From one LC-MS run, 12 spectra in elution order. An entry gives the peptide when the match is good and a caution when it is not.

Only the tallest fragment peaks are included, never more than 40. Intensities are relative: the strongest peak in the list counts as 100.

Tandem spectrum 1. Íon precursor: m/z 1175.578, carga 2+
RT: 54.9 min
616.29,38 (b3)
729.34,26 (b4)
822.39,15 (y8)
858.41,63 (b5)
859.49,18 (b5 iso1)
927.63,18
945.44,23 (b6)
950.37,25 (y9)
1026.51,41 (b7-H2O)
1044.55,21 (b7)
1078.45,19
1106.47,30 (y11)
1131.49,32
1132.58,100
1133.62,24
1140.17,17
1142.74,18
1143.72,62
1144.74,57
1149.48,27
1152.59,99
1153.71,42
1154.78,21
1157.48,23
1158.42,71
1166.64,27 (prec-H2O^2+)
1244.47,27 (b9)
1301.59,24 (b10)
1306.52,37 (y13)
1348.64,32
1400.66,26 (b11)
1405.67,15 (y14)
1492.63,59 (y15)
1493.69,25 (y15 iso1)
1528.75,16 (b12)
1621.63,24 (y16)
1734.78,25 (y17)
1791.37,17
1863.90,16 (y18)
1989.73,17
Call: [TMT6plex]-QEELESVEAGVQGGAFEGT[Formyl]R
Estimated probability: 80%

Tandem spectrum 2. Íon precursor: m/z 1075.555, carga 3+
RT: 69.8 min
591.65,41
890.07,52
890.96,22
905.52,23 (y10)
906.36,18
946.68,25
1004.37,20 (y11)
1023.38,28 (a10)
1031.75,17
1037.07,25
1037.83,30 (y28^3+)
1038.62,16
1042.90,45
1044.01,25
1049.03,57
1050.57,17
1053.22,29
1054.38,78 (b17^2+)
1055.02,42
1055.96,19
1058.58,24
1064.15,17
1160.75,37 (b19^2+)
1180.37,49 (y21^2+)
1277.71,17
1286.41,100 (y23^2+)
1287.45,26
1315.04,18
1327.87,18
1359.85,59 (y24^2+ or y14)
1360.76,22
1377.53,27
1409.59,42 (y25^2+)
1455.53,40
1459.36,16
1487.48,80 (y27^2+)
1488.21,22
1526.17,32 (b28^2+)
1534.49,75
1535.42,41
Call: NHGVVM[Oxidation]PDANK[TMT6plex]ENTLNQLVGAAFGAAGQR
Estimated probability: 85%
PTMs: oxidation on M6 and a TMT 6/10/11-plex tag on K11
Protein's organism: Mus musculus
Stretches of unproven order: G3-V4, V5-M6, P7-D8, A9-Q17, G20-Q28

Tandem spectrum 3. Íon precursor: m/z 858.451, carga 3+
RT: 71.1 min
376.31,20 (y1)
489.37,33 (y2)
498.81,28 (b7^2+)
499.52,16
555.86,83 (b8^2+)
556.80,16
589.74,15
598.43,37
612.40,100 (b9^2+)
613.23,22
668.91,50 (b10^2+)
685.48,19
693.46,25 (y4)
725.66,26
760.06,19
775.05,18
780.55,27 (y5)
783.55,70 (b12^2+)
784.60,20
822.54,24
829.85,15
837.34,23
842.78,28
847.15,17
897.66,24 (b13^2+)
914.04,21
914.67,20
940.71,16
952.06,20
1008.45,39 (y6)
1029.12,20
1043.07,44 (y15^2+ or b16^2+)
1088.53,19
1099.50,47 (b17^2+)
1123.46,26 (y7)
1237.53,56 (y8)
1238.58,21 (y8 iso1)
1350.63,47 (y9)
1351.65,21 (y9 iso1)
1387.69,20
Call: [TMT6plex]-GAMIT[Formyl]HQNIINDC[Nethylmaleimide]SGFIK[TMT6plex]
Estimated probability: 45%

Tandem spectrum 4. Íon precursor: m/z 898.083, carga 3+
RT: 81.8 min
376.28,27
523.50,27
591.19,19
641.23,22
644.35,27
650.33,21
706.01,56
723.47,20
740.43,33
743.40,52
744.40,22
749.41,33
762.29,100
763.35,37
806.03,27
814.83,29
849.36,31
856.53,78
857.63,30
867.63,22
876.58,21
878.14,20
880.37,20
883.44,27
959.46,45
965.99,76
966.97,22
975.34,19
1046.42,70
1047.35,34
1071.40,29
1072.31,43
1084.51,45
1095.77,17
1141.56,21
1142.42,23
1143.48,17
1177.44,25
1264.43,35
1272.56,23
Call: no peptide assigned

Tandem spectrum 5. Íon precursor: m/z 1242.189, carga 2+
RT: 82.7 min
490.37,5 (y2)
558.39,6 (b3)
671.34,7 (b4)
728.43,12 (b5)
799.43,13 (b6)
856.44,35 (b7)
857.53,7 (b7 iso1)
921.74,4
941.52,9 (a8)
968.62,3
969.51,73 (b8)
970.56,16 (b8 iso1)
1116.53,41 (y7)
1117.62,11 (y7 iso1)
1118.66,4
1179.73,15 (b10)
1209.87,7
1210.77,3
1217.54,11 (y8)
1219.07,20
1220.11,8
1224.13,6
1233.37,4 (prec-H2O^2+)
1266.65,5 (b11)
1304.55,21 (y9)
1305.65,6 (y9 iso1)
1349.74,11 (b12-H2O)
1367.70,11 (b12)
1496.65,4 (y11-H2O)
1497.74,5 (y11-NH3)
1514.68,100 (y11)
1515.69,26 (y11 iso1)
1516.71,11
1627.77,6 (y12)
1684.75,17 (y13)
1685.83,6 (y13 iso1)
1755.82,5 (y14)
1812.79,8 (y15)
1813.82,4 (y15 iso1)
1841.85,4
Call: [TMT6plex]-QAT[Formyl]LGAGLPISTPC[Nethylmaleimide]TTVNK[TMT6plex]
Estimated probability: 85%
PTMs: a TMT 6/10/11-plex tag on the N-terminus, formylation on T3, N-ethylmaleimide on C14 and a TMT 6/10/11-plex tag on K19
Protein's organism: Mus musculus
Stretches of unproven order: Q1-T3, P9-I10, P13-V17, N18-K19

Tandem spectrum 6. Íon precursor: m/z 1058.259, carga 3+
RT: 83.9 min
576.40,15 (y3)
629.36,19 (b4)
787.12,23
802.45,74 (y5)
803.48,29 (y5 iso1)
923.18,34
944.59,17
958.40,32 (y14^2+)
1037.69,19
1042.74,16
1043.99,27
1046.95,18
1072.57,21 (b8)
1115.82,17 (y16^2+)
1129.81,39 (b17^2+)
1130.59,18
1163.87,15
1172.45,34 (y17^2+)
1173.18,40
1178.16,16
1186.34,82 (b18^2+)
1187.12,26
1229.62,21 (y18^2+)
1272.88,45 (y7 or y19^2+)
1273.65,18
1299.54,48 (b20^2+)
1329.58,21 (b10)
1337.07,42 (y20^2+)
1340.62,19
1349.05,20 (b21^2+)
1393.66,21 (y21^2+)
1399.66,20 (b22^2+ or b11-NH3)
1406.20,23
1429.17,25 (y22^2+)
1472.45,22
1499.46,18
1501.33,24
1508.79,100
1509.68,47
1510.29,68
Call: [TMT6plex]-SALQSINEWASQTTD[Dehydrated]GK[TMT6plex]LPEVTK[TMT6plex]
Estimated probability: 35%
Also possible: [TMT6plex]-SALQSINEWASQTT[Dehydrated]DGK[TMT6plex]LPEVTK[TMT6plex] (confidence 15%); [TMT6plex]-SALQSINEWASQT[Dehydrated]TDGK[TMT6plex]LPEVTK[TMT6plex] (confidence 15%); [TMT6plex]-SALQSINEWAS[Dehydrated]QTTDGK[TMT6plex]LPEVTK[TMT6plex] (confidence 15%)
Protein's organism: Mus musculus

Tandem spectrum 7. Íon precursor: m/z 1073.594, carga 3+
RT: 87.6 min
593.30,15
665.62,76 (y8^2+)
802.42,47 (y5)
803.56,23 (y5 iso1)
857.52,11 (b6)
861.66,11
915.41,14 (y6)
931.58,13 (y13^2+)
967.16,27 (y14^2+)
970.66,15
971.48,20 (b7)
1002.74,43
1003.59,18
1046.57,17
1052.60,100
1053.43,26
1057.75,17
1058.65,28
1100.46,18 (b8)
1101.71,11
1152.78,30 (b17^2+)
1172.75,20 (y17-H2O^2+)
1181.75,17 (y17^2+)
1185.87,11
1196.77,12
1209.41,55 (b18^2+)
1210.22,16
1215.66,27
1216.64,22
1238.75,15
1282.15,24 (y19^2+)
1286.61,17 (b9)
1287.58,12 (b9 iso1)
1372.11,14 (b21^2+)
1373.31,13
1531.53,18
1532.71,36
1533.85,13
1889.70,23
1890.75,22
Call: [TMT6plex]-S[Formyl]ALQSINEWASQTTDGK[TMT6plex]LPEVTK[TMT6plex]
Estimated probability: 20%
Also possible: [TMT6plex]-SALQS[Formyl]INEWASQTTDGK[TMT6plex]LPEVTK[TMT6plex] (confidence 15%)

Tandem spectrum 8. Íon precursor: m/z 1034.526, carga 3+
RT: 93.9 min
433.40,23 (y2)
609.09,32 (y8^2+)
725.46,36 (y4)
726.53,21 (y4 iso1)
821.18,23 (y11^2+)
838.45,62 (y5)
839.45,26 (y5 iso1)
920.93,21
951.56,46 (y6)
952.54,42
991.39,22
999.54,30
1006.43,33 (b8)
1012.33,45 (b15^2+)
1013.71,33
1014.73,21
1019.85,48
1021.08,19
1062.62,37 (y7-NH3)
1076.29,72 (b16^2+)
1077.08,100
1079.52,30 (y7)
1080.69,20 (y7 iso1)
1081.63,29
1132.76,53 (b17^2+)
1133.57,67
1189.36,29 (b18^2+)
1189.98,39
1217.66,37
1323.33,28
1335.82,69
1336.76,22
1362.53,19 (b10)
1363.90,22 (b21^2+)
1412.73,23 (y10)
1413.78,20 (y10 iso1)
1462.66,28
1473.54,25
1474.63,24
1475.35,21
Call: [TMT6plex]-EVFGS[Formyl]GTAC[Nethylmaleimide]QVC[Nethylmaleimide]PVHQILYEGK[TMT6plex]
Estimated probability: 50%
Also possible: [TMT6plex]-EVFGSGT[Formyl]AC[Nethylmaleimide]QVC[Nethylmaleimide]PVHQILYEGK[TMT6plex] (confidence 30%)

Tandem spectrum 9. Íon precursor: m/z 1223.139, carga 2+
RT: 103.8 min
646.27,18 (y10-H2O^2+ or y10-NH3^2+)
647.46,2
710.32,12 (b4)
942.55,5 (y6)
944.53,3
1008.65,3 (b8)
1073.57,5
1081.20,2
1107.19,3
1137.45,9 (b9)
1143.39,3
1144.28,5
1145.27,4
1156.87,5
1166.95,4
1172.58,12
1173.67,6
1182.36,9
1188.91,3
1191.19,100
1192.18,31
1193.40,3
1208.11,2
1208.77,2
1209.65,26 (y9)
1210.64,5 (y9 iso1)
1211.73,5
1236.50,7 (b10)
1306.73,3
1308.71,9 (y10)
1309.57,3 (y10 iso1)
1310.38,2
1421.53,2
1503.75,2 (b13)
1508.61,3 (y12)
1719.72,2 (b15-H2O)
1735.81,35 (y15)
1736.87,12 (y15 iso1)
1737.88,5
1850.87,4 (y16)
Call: [TMT6plex]-SM[Oxidation]MN[Deamidated]GGLAEVPGLSFNFAK[TMT6plex]
Estimated probability: 45%
Also possible: [TMT6plex]-SMM[Oxidation]N[Deamidated]GGLAEVPGLSFNFAK[TMT6plex] (confidence 40%)
Protein's organism: Mus musculus

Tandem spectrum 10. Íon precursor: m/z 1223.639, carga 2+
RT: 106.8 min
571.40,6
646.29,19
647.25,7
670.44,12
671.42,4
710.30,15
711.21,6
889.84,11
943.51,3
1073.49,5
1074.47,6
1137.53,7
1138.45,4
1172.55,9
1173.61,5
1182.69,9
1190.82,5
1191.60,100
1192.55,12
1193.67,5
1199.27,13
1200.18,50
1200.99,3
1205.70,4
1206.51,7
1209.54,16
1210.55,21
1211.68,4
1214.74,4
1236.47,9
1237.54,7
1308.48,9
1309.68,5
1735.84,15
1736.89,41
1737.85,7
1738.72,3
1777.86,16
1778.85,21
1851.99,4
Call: unknown

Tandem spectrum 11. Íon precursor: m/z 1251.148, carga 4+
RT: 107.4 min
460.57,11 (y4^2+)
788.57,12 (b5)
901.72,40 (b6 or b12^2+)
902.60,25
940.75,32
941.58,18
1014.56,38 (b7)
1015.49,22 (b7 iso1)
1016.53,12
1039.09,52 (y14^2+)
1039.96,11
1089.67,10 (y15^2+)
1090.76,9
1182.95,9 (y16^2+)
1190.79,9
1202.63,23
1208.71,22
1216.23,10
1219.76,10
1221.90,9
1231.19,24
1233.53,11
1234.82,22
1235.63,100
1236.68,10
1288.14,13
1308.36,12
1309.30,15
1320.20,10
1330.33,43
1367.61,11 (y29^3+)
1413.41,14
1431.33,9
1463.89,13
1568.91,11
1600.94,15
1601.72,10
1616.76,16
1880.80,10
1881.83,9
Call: [TMT6plex]-NSNENLLPGYLK[TMT6plex]PETM[Oxidation]VMMWTPVPN[Deamidated]TEMSWDK[TMT6plex]EGK[TMT6plex] at M+1
Estimated probability: 55%

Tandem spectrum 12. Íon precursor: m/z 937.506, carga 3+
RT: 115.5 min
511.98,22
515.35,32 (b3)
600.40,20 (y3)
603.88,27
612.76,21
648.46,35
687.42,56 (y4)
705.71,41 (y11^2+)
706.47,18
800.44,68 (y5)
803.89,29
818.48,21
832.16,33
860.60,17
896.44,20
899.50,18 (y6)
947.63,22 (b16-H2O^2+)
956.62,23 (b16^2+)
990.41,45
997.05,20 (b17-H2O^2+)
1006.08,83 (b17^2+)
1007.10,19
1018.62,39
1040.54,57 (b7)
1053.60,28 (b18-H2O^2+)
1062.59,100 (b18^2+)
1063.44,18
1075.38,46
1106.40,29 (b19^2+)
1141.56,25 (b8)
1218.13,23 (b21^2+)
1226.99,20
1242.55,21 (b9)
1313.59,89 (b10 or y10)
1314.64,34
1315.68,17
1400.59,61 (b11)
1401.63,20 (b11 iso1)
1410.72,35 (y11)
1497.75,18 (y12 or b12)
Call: [TMT6plex]-GEVPC[Nethylmaleimide]TVTTASPLDDAVLSE[Dehydrated]LK[TMT6plex]
Estimated probability: 85%
PTMs: a TMT 6/10/11-plex tag on the N-terminus, N-ethylmaleimide on C5, dehydration on E20 and a TMT 6/10/11-plex tag on K22
Protein's organism: Mus musculus
Stretches of unproven order: G1-V3, P4-V7, A10-S11, P12-A16, E20-L21

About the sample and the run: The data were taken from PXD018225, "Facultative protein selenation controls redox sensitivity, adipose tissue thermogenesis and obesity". Source organism: Mus musculus. Protease: trypsin. The peptide ions were fragmented by CID; the mass spectrometer was LTQ Orbitrap Velos. MS2 resolution: low (0.5 m/z tolerance).